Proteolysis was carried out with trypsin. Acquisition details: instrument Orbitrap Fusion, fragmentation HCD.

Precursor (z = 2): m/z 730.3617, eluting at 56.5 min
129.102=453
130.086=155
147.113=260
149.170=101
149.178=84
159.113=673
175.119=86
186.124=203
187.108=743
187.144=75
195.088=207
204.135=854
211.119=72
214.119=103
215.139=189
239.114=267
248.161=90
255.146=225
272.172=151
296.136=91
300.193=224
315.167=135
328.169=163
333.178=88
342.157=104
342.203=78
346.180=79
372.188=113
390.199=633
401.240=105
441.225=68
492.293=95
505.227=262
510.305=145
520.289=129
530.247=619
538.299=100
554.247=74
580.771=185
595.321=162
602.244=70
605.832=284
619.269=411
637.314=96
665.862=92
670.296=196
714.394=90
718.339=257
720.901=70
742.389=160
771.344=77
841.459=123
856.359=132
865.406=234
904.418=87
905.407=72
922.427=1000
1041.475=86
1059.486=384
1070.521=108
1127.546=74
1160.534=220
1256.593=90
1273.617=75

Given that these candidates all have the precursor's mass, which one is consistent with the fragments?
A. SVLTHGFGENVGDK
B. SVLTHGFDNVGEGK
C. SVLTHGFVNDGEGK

SVLTHGFVNDGEGK, listed as C. Matched b and y ions: 16 for A, 22 for B and 25 for C.

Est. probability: 0.99
Peak identities: 129.102 (y1-H2O), 130.086 (y1-NH3), 147.113 (y1), 159.113 (a2), 186.124 (y2-H2O), 187.108 (b2), 187.144 (int(LT-CO)), 195.088 (int(HG)), 204.135 (y2), 211.119 (int(TH-CO)), 214.119 (int(VN)), 215.139 (int(LT)), 239.114 (int(TH)), 296.136 (int(THG)), 300.193 (b3), 315.167 (y3-H2O), 333.178 (y3), 342.157 (int(HGF)), 372.188 (y4-H2O), 390.199 (y4), 401.240 (b4), 441.225 (int(HGFV)), 505.227 (y5), 510.305 (a5), 520.289 (b5-H2O), 530.247 (y10++), 538.299 (b5), 580.771 (y11++), 595.321 (b6), 602.244 (y6-NH3), 619.269 (y6), 637.314 (y12++), 714.394 (a7), 718.339 (y7), 742.389 (b7), 841.459 (b8), 865.406 (y8), 904.418 (y9-H2O), 905.407 (y9-NH3), 922.427 (y9), 1041.475 (y10-H2O), 1059.486 (y10), 1070.521 (b10), 1127.546 (b11), 1160.534 (y11), 1256.593 (b12), 1273.617 (y12)